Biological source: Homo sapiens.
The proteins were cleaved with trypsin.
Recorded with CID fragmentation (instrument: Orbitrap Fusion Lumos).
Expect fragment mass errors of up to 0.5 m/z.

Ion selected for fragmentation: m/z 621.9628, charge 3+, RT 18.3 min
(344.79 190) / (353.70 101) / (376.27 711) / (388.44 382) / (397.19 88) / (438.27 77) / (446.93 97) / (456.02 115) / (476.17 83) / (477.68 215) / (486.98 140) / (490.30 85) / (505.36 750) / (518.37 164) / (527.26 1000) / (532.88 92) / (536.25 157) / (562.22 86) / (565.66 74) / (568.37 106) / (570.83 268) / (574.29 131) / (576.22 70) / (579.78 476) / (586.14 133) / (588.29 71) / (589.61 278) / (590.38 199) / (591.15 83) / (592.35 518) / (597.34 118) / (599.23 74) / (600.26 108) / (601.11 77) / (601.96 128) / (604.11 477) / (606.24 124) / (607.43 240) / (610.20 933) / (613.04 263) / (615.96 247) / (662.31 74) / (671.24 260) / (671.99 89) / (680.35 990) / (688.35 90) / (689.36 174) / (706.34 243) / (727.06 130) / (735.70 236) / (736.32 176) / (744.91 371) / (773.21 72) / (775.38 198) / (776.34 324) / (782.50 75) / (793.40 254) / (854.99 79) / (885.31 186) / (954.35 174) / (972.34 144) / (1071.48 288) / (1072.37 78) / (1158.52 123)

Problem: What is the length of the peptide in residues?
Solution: Residues: 14.

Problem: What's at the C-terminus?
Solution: Lysine, written K.

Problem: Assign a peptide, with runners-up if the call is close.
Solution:
#1 HYGYNSYSVSNSEK[TMT6plex], high, 99%

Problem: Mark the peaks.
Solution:
  527.26 b9-H2O++
  680.35 b12++
  505.36 y2+
  376.27 y1+
  592.35 y3+
  579.78 b10++
  744.91 b13++
  1071.48 b9+
  570.83 b10-H2O++
  671.24 b12-H2O++
  793.40 y5+
  706.34 y4+
  477.68 b8-H2O++
  775.38 y5-H2O+
  885.31 b7+
  689.36 y4-NH3+
  954.35 b8-H2O+
  536.25 b9++
  972.34 b8+
  486.98 b8++
  574.29 y3-H2O+
  1158.52 b10+
  353.70 y4++
  446.93 y6++
  688.35 y4-H2O+
  397.19 y5++
  490.30 y7++
  854.99 y13-H2O++
  1072.37 b9+ M+1
  782.50 y12++

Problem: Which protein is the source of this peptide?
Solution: Cathepsin B (CTSB, P07858), residues 224 to 237.

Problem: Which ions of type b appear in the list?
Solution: b7, b8, b9, b10, b12 and b13.

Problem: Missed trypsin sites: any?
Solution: No.